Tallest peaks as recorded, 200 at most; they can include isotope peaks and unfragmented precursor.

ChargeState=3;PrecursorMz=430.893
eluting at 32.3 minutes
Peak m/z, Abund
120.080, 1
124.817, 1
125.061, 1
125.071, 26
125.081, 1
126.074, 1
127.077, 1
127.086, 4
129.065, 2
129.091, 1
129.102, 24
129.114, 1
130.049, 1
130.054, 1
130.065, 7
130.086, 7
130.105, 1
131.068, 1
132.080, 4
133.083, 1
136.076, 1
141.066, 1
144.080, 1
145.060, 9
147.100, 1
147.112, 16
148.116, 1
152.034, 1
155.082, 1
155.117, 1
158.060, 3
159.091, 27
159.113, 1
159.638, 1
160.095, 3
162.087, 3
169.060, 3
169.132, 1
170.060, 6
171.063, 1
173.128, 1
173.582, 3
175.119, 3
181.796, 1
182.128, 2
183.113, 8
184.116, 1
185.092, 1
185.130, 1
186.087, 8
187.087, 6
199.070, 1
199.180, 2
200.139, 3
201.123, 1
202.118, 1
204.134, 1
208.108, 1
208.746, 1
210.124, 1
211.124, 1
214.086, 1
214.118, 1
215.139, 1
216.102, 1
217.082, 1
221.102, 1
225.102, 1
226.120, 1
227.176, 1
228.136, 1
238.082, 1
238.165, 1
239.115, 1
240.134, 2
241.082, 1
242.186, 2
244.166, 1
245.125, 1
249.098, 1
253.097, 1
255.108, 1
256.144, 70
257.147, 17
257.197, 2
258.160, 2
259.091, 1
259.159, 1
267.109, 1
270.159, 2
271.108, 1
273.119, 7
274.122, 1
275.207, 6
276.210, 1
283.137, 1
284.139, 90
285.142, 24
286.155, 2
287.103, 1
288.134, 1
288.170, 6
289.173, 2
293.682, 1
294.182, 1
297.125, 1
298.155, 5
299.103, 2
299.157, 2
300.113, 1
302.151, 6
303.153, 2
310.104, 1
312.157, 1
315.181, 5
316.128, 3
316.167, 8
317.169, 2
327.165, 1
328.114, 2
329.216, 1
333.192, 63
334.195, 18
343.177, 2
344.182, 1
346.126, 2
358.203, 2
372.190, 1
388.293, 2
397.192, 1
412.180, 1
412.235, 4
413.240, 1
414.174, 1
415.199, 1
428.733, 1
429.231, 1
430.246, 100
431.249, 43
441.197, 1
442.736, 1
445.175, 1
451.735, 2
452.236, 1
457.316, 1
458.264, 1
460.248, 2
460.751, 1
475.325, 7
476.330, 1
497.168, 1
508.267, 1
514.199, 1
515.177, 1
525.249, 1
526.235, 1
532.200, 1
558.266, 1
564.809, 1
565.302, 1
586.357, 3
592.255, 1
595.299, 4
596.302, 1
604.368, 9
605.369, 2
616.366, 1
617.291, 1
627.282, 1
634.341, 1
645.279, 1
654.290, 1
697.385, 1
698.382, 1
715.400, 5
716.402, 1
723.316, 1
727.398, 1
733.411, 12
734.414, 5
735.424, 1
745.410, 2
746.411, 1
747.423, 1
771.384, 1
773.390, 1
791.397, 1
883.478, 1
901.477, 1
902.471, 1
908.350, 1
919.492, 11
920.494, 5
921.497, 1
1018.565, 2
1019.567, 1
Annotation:
ion	m/z
Imm-W	159.091
y1-H2O	129.102
y1	147.112
y6	733.411
y7	919.492
y5	604.368
b2	145.060
b3	273.119
y1-NH3	130.086
y4	475.325
y2	275.207
y7 isotope	920.494
y6-H2O	715.400
y6 isotope	734.414
Imm-W isotope	160.095
y5-H2O	586.357
y7-NH3++	451.735
y5 isotope	605.369
int. EES-H2O	328.114
y8	1018.565
y2-H2O	257.197
y3	388.293
y7++	460.248
int. EES	346.126
y6-H2O++	358.203
b4	372.190
y6-H2O isotope	716.402
a3	245.125
y4 isotope	476.330
y7 2nd isotope	921.497
y9-NH3++	565.302
y8 isotope	1019.567
y1 isotope	148.116
y7-NH3++ isotope	452.236
int. WEE	445.175
y7-H2O	901.477
y9-H2O++	564.809
b3-H2O	255.108
y5-H2O++	293.682
y2 isotope	276.210
b5	558.266
y7++ isotope	460.751
b3 isotope	274.122
int. VWE	415.199
y5-H2O++ isotope	294.182
int. ESLK	458.264
y4++	238.165
y4-H2O	457.316
ID: SGQVWEESLKK (prob. 99%)
Calculated monoisotopic mass: 1289.6616 Da; Bonds covered: 9 of 10; Species: Mus musculus; Neutral mass: 1289.657 Da

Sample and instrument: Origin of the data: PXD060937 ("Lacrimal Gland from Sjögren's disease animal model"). Biological source: Mus musculus. Digestion of the proteins employed trypsin. Acquisition details: instrument Orbitrap Fusion ETD, fragmentation HCD.